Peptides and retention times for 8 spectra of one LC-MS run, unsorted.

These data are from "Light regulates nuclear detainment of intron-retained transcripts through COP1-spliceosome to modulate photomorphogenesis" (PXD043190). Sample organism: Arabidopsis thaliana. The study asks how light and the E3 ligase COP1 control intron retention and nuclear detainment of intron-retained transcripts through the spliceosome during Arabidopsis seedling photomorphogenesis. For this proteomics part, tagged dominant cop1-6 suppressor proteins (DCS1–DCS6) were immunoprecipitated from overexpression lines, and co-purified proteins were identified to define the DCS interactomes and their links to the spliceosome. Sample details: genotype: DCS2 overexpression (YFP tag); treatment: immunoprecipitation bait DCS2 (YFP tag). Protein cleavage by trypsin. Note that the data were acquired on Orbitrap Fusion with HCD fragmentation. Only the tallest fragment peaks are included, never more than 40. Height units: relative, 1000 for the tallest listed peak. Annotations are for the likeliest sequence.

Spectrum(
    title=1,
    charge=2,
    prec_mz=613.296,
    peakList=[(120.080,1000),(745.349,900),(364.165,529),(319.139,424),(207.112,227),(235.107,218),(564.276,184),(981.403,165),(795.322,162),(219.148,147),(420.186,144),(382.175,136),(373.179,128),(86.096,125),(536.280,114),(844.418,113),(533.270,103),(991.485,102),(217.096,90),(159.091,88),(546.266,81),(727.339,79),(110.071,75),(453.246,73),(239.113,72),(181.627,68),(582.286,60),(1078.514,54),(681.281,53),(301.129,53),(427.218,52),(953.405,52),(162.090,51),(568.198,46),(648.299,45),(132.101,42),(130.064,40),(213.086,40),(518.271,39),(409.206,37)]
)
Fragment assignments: 319.139 = y2 | 420.186 = y3 | 533.270 = y4 | 648.299 = y5 | 745.349 = y6 | 373.179 = y6 2+ | 844.418 = y7 | 991.485 = y8 | 1078.514 = y9 | 235.107 = b2 | 382.175 = b3 | 301.129 = y2-H2O | 727.339 = y6-H2O | 217.096 = b2-H2O | 364.165 = b3-H2O | 207.112 = a2 | 213.086 = int. PD | 239.113 = int. TH | 427.218 = int. PDLT | 564.276 = int. PDLTH | 86.096 = immonium L/I | 110.071 = immonium H | 120.080 = immonium F
Peptide candidates:
1. FSFVPDLTHY - near certain
tR = 102.2 min

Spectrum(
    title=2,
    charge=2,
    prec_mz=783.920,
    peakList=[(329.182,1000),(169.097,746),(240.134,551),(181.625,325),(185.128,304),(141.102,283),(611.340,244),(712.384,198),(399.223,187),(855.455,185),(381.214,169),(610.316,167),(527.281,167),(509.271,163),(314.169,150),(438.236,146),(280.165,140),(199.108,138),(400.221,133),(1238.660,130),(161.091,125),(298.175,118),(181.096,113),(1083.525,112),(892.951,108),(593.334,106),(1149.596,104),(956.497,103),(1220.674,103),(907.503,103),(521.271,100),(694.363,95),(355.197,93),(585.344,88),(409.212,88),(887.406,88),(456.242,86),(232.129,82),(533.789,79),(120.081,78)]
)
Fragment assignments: 161.091 = y2 | 232.129 = y3 | 329.182 = y4 | 400.221 = y5 | 855.455 = y10 | 956.497 = y11 | 185.128 = b2 | 314.169 = b3 | 611.340 = b6 | 712.384 = b7 | 1238.660 = b13 | 593.334 = b6-H2O | 1149.596 = b12-H2O | 240.134 = int. APA | 280.165 = int. PTV-H2O | 298.175 = int. PTV | 355.197 = int. TPVG | 399.223 = int. PTVT | 456.242 = int. PVGTT | 527.281 = int. PVGTTA
Peptide candidates:
1. LAEPTVTPVGTTAPAAA - near certain
tR = 74.0 min

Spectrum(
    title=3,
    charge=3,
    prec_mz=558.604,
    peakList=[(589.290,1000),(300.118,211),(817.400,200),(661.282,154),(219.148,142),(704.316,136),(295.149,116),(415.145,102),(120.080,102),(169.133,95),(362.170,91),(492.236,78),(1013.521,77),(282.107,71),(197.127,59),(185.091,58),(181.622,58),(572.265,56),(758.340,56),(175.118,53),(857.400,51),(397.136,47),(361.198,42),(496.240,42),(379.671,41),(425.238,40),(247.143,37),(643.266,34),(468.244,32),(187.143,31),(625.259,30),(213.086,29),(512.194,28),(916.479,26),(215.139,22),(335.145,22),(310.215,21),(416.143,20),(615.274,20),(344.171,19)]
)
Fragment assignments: 175.118 = y1 | 361.198 = y2 | 492.236 = y3 | 589.290 = y4 | 295.149 = y4 2+ | 704.316 = y5 | 817.400 = y6 | 916.479 = y7 | 1013.521 = y8 | 247.143 = b2 | 362.170 = b3 | 661.282 = b6 | 758.340 = b7 | 857.400 = b8 | 344.171 = y2-NH3 | 572.265 = y4-NH3 | 643.266 = b6-H2O | 219.148 = a2 | 169.133 = int. PV-CO | 185.091 = int. PS | 197.127 = int. PV | 213.086 = int. DP | 282.107 = int. DPS-H2O | 300.118 = int. DPS | 415.145 = int. DPSD | 425.238 = int. DPVL | 496.240 = int. PSDPV | 120.080 = immonium F
Peptide candidates:
1. VFDPSDPVLDPMWR - near certain
tR = 102.4 min

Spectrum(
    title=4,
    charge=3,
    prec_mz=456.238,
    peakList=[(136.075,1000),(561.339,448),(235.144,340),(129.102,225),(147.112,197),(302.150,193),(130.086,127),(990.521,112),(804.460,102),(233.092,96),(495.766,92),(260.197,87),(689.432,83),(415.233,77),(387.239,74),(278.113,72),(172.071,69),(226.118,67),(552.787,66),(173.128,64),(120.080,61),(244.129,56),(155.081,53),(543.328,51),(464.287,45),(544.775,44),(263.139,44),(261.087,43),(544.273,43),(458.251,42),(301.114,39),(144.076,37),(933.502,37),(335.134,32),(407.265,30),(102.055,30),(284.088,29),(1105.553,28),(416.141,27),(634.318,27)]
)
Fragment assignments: 147.112 = y1 | 260.197 = y2 | 407.265 = y3 | 464.287 = y4 | 561.339 = y5 | 689.432 = y6 | 804.460 = y7 | 933.502 = y8 | 990.521 = y9 | 495.766 = y9 2+ | 552.787 = y10 2+ | 634.318 = y11 2+ | 263.139 = b2 | 129.102 = y1-H2O | 130.086 = y1-NH3 | 458.251 = y8-H2O 2+ | 544.273 = y10-NH3 2+ | 235.144 = a2 | 144.076 = int. NG-CO | 155.081 = int. PG | 172.071 = int. NG | 244.129 = int. DK | 278.113 = int. YN | 301.114 = int. NGE | 302.150 = int. PGF | 335.134 = int. YNG | 415.233 = int. PGFL | 416.141 = int. NGED | 102.055 = immonium E | 120.080 = immonium F | 136.075 = immonium Y | 544.775 = y10-NH3 2+ M+1
Peptide candidates:
1. VYNGEDKPGFLK - near certain
tR = 39.7 min

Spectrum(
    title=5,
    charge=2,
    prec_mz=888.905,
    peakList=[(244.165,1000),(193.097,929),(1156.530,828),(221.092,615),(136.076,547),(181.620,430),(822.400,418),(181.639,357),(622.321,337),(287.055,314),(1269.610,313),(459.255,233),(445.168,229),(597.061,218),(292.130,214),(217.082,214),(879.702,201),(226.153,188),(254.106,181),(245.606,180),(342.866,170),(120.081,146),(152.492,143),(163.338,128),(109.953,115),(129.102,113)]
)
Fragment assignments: 244.165 = y2 | 459.255 = y5 | 622.321 = y6 | 822.400 = y8 | 1156.530 = y11 | 1269.610 = y12 | 221.092 = b2 | 292.130 = b3 | 129.102 = y1-H2O | 226.153 = y2-H2O | 193.097 = a2 | 217.082 = int. SE | 136.076 = immonium Y
Peptide candidates:
1. GYASELGNYAEYSGAPK - near certain
tR = 71.0 min

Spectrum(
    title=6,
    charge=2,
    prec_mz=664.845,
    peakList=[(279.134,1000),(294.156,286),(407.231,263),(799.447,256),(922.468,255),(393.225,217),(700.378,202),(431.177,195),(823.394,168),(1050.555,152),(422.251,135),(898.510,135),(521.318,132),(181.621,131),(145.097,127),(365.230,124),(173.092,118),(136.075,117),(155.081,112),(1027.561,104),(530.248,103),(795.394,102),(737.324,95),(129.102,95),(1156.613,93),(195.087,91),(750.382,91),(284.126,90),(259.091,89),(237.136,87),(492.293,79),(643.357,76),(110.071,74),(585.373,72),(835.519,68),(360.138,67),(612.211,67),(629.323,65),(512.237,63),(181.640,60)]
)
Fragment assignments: 279.134 = y2 | 407.231 = y3 | 643.357 = y5 | 700.378 = y6 | 799.447 = y7 | 898.510 = y8 | 1027.561 = y9 | 1156.613 = y10 | 173.092 = b2 | 431.177 = b4 | 530.248 = b5 | 629.323 = b6 | 823.394 = b8 | 922.468 = b9 | 1050.555 = b10 | 155.081 = b2-H2O | 284.126 = b3-H2O | 512.237 = b5-H2O | 145.097 = a2 | 195.087 = int. GH | 237.136 = int. HV | 259.091 = int. EE | 294.156 = int. VGH | 360.138 = int. TEE | 365.230 = int. HVK | 393.225 = int. VVGH | 422.251 = int. GHVK | 110.071 = immonium H | 136.075 = immonium Y
Peptide candidates:
1. ATEEVVGHVKPY - near certain
tR = 37.8 min

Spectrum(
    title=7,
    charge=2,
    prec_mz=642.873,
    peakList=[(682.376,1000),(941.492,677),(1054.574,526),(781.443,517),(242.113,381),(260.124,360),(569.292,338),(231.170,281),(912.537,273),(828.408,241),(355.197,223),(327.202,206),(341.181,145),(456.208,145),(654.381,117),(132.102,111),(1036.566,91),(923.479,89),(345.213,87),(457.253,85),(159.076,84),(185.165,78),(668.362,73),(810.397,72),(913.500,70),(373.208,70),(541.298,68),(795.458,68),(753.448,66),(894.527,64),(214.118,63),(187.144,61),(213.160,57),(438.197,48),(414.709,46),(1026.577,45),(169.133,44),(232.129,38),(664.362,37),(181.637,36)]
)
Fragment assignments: 132.102 = y1 | 231.170 = y2 | 912.537 = y8 | 159.076 = b2 | 260.124 = b3 | 373.208 = b4 | 828.408 = b8 | 414.709 = b8 2+ | 941.492 = b9 | 1054.574 = b10 | 213.160 = y2-H2O | 894.527 = y8-H2O | 242.113 = b3-H2O | 355.197 = b4-H2O | 810.397 = b8-H2O | 923.479 = b9-H2O | 1036.566 = b10-H2O | 232.129 = a3 | 345.213 = a4 | 913.500 = a9 | 1026.577 = a10 | 341.181 = int. PDK | 456.208 = int. PDKD | 569.292 = int. PDKDI | 682.376 = int. PDKDIL
Peptide candidates:
1. TGTIPDKDILVL - near certain
tR = 92.2 min

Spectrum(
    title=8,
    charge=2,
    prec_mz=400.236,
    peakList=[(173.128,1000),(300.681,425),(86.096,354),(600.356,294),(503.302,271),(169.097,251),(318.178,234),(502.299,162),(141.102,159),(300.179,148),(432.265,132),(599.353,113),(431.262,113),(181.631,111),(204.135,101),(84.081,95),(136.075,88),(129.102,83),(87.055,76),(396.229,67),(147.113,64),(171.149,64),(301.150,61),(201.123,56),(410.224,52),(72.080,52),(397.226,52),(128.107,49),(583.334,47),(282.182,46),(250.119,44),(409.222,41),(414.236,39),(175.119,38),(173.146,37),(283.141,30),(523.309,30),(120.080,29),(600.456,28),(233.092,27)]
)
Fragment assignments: 147.113 = y1 | 204.135 = y2 | 318.178 = y3 | 431.262 = y4 | 502.299 = y5 | 599.353 = y6 | 300.179 = y6 2+ | 201.123 = b2 | 129.102 = y1-H2O | 301.150 = y3-NH3 | 414.236 = y4-NH3 | 173.128 = a2 | 141.102 = int. PA-CO | 169.097 = int. PA | 282.182 = int. IPA | 84.081 = immonium K-NH3 | 86.096 = immonium L/I | 87.055 = immonium N
Peptide candidates:
1. SIPAINGK - near certain
tR = 29.3 min